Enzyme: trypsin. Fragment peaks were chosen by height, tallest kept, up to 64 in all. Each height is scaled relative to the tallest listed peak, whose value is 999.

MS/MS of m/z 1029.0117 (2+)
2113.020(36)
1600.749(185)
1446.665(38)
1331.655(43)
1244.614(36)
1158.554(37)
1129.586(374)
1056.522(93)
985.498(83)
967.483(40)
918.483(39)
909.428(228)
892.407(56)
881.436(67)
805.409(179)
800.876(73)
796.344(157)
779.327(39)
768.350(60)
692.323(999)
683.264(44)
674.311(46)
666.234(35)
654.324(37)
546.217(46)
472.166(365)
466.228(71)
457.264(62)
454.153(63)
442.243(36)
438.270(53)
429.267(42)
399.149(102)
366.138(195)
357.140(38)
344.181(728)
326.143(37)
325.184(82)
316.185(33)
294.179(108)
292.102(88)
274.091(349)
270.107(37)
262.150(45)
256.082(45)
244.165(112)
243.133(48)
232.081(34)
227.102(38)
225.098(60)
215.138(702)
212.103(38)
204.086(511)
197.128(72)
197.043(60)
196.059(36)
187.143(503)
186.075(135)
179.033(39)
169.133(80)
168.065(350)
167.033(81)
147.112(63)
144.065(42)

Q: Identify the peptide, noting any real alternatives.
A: TLEIPGN(+0.98)SDPNIIPEGDFK - 0.99

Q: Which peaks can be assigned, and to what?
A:
147.11 y1
187.14 a2
197.13 b2-H2O
212.10 PN internal
215.14 b2
227.10 PE internal
243.13 LE internal
270.11 PGN(+0.98) internal
294.18 y2
316.19 a3
325.18 PNI internal
344.18 b3
357.14 PGN(+0.98)S internal
399.15 PEGD internal
429.27 a4
438.27 PNII internal
457.26 b4
466.23 y4
472.17 PGN(+0.98)SD internal
546.22 PEGDF internal
674.31 y6-H2O
692.32 y6
800.88 y15++
805.41 y7
918.48 y8
1129.59 y10
1244.61 y11
1331.66 y12
1446.67 y13
1600.75 y15